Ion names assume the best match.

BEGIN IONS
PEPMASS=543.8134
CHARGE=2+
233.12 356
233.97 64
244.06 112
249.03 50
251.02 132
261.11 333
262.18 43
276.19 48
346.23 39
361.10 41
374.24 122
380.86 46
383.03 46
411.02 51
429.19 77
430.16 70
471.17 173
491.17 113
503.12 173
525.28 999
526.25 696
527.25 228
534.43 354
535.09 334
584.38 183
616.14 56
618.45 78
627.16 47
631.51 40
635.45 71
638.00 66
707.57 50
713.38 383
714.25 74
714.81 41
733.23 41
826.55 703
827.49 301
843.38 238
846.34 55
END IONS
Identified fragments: y2 at 244.06, y4 at 471.17, y5 at 584.38, y6 at 713.38, y7 at 826.55, b2 at 261.11, b3 at 374.24, b4 at 503.12, b5 at 616.14, b7 at 843.38, a2 at 233.12, a3 at 346.23, p-H2O^2 at 534.43, y6 isotope at 714.25, y7 isotope at 827.49
Proposed peptide: (+26.02)-SFLELNLPK
Chance of being right: 70%
Measured neutral mass: 1085.612 Da

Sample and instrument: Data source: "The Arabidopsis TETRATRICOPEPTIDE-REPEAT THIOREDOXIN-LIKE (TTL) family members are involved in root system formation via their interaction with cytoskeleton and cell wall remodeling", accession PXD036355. The biological material was derived from Arabidopsis thaliana. The sample: material: seedlings (2-week-old); extract: anti-GFP immunoprecipitate. The proteins were cleaved with trypsin. Data acquired on Orbitrap Fusion. The fragment scans are low resolution (about ±0.5 m/z).